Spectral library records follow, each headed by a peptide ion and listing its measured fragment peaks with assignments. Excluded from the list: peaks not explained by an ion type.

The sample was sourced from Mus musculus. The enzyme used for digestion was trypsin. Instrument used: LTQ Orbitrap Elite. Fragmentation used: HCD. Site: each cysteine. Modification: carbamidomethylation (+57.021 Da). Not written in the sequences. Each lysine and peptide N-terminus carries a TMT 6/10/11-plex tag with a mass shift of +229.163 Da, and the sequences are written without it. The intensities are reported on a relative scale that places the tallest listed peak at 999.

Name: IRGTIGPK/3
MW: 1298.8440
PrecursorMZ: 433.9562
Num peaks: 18
112.087 79 immonium R-17
155.082 95 GP internal
230.171 999 tag ion
237.168 272 y2^2
250.182 103 b2^2
315.260 104 a1
329.214 74 b4^2
343.256 135 b1
376.276 556 y1
414.270 90 b6^2
473.330 417 y2
482.331 129 b2-17
530.351 753 y3
539.350 210 b3-17
640.400 491 b4-17
643.435 82 y4
810.505 110 b6-17
827.531 105 b6
How sure: high